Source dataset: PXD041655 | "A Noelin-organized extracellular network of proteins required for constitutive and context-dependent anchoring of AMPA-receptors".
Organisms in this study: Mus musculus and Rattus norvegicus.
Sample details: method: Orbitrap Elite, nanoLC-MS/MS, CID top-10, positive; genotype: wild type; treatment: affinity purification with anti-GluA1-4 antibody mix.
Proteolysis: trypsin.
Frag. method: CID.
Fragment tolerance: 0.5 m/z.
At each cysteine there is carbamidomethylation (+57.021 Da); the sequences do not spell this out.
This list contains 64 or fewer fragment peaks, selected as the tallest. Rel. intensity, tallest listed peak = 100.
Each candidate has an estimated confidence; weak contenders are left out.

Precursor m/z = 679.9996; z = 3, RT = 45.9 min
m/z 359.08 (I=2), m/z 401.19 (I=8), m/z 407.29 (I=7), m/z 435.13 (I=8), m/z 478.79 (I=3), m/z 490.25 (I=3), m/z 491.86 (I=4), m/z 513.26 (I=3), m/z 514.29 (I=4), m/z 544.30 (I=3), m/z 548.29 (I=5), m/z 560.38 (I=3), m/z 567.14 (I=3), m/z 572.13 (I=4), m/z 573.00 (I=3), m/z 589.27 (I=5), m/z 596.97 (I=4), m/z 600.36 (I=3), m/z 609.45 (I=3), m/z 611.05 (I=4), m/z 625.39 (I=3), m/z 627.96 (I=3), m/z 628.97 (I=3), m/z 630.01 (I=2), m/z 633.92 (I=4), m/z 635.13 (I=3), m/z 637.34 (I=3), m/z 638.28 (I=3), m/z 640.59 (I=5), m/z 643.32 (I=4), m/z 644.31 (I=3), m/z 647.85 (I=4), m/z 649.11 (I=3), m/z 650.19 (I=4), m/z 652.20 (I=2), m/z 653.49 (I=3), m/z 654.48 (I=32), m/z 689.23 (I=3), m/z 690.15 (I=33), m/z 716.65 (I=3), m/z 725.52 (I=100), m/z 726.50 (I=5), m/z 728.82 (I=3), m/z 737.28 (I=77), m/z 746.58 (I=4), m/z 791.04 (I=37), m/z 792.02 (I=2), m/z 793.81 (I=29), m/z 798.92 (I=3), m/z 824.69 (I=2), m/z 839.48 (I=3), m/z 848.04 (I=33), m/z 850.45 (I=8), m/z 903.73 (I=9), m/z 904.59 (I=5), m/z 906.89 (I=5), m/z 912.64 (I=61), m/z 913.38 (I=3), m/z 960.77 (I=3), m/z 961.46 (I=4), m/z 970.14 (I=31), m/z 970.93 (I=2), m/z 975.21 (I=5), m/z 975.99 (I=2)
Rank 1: VDENMAASTYSLNKIPER, secure, 99%
PTMs: none | Matched intensity: 55% | Bond coverage: 9 of 17 | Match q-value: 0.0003 | Measured neutral mass: 2036.977 Da | Order not shown by the fragments: S8-K14, P16-R18
Fragment matches: 725.52 -> y13 2+, 912.64 -> y16 2+, 791.04 -> y14 2+, 690.15 -> y12 2+, 848.04 -> y15 2+, 654.48 -> y11 2+, 970.14 -> y17 2+, 903.73 -> y16-H2O 2+, 401.19 -> y3, 589.27 -> b5, 514.29 -> y4